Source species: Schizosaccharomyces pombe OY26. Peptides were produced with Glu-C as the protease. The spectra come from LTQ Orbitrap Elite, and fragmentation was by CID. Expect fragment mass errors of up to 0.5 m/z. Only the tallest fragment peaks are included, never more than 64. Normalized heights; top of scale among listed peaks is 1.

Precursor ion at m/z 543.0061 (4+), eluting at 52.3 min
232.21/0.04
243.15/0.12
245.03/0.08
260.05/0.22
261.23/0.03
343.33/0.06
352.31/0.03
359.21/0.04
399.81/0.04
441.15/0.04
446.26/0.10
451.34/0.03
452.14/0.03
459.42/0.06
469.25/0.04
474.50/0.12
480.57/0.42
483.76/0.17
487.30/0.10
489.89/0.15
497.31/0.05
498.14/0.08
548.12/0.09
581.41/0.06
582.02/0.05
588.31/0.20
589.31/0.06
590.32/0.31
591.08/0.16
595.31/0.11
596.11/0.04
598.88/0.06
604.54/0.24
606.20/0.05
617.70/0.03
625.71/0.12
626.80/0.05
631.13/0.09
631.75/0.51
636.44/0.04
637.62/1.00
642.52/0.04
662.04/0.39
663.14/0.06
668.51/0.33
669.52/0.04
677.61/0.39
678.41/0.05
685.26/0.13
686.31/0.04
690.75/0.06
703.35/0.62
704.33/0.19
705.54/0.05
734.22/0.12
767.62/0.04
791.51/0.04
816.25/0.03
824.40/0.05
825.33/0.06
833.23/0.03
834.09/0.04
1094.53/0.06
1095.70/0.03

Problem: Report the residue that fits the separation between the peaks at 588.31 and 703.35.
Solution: Gap of 115.04 observed, consistent with residue mass 115.03 for aspartate (D).

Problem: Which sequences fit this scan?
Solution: VC[Carbamidomethyl]PANWHKGSDTIDTKNPE
Confidence in the match: near certain

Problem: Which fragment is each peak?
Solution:
232.21,a2
245.03,y2
260.05,b2
359.21,y3
469.25,y4-H2O
487.30,y4
489.89,b13+++
588.31,y5
589.31,y5 iso1
604.54,b16+++
637.62,y17+++
668.51,b12-H2O++
677.61,b12++
703.35,y6
704.33,y6 iso1
734.22,b13++
791.51,b14++

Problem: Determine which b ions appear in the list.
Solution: b2, b12, b13, b14 and b16.

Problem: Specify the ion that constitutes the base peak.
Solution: Ion y17+++ is the peak at m/z 637.62: the last 17 residues (PANWHKGSDTIDTKNPE), charge 3+.

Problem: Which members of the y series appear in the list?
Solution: y2, y3, y4, y5, y6 and y17.

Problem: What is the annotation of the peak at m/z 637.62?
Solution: m/z 637.62 is identified as y17+++, representing the last 17 residues (PANWHKGSDTIDTKNPE), charge 3+.